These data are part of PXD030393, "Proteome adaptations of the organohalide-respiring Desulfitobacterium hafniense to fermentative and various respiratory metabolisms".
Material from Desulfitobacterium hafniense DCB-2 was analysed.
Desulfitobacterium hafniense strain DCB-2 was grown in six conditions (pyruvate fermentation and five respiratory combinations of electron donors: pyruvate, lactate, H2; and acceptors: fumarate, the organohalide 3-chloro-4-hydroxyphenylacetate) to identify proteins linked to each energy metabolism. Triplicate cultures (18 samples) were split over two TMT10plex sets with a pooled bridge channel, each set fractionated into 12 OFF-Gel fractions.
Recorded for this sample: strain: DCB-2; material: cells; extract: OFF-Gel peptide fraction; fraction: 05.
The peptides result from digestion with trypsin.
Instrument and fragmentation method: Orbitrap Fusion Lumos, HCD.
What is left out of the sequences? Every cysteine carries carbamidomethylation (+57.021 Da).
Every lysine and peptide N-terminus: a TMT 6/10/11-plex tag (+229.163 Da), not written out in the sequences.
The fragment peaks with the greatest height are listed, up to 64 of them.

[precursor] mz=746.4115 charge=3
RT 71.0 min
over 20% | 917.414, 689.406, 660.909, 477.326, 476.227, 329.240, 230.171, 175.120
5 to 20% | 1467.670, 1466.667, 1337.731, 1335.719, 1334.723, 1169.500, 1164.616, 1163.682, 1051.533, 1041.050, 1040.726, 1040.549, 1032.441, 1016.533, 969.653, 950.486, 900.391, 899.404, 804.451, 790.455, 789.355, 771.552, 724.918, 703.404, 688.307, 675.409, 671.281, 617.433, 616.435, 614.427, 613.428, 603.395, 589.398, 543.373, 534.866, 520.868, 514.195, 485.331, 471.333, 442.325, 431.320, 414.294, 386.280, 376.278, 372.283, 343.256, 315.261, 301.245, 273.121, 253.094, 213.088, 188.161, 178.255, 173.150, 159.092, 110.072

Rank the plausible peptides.
- LAKPTVHDQTPDWDR	99%

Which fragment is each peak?
intact tag	230.171
y3	476.227
y1	175.120
y7	917.414
b8^2	660.909
y5	688.307
b1	343.256
imm H	110.072
y12 M+1	1467.670
b2	414.294
y8	1032.441
y12	1466.667
b3^2	386.280
b3	771.552
y9	1169.500
b6^2	534.866
a1	315.261
b5^2	485.331
y7-17	900.391
imm W	159.092
internal HD	253.094
b7^2	603.395
internal PD	213.088
internal PDWD	514.195
y6	789.355
y7-18	899.404
b5	969.653
y5-17	671.281
y2-17	273.121
Probably co-isolated: VITCTPDTK, 2+, precursor 746.93. Ions: y1 376.278, b2 442.325, y2 477.326, b3 543.373, y4 689.406, b4 703.404, y5 790.455, b5 804.451, y6 950.486, b7 1016.533, y7 1051.533, y8 1164.616